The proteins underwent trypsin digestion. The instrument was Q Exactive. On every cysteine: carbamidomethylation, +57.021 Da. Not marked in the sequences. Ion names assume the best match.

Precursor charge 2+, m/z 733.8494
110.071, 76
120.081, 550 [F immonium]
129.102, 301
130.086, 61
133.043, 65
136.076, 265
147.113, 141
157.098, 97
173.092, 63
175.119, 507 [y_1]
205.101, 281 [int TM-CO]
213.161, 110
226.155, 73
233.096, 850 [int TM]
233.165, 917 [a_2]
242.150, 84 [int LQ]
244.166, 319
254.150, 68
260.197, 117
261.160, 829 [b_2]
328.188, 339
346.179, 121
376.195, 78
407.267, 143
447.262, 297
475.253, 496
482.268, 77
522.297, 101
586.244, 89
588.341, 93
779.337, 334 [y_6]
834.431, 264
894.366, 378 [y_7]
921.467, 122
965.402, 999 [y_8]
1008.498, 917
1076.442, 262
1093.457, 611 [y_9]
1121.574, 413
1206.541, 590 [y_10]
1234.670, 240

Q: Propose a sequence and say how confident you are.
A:
1. IFLQADEQTMDR | 99%